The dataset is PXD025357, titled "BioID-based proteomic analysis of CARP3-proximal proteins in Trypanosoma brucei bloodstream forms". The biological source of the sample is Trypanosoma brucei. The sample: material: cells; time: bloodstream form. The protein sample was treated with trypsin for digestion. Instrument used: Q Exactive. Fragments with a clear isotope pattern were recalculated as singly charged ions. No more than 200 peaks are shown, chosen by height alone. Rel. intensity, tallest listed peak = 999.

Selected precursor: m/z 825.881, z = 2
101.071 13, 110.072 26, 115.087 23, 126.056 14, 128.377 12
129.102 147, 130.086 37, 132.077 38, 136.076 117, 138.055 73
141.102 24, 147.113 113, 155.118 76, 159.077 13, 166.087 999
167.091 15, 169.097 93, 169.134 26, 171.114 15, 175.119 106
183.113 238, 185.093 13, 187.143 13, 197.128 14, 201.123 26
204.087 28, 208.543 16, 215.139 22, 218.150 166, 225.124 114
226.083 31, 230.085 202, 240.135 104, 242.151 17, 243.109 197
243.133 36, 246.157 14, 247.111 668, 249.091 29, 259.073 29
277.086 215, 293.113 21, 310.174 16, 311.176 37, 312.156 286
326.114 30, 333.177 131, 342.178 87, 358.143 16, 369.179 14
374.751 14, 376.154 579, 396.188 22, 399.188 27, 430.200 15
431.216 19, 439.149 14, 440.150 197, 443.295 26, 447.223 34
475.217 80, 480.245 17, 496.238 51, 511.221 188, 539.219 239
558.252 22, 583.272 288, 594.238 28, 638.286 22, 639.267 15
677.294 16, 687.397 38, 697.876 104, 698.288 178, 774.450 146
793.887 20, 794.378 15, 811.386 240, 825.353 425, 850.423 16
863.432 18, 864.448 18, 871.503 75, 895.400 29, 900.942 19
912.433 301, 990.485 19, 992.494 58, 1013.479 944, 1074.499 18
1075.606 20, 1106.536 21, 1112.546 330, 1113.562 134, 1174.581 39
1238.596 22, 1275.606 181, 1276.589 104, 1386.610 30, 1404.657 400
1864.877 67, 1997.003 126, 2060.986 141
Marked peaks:
m/z 147.113: y1
m/z 218.150: y2
m/z 333.177: y3
m/z 496.238: y4
m/z 583.272: y5
m/z 811.386: y7
m/z 912.433: y8
m/z 1013.479: y9
m/z 1112.546: y10
m/z 1275.606: y11
m/z 1404.657: y12
m/z 247.111: b2
m/z 376.154: b3
m/z 539.219: b4
m/z 638.286: b5
m/z 129.102: y1-H2O
m/z 130.086: y1-NH3
m/z 201.123: y2-NH3
m/z 895.400: y8-NH3
m/z 183.113: b2-CH4SO
m/z 312.156: b3-CH4SO
m/z 358.143: b3-H2O
m/z 475.217: b4-CH4SO
m/z 511.221: a4
m/z 793.887: prec-CH4SO 2+
m/z 187.143: int TL-CO
m/z 197.128: int TL-H2O
m/z 215.139: int TL
m/z 249.091: int M(ox)E-CO
m/z 259.073: int M(ox)E-H2O
m/z 277.086: int M(ox)E
m/z 293.113: int EY
m/z 431.216: int TTLD
m/z 440.150: int M(ox)EY
m/z 136.076: immonium Y
Sequences that fit:
#1 VM(ox)EYVTTLDSYDAK, 99%
Modifications: oxidation on M2 | Molecular formula: C72H111N15O27S | Explained intensity: 58% | Bonds covered: 11 of 13 | Taxon: Trypanosoma brucei | Measured neutral mass: 1649.747 Da | Residues whose order the peaks leave open: V1-M2, L8-D9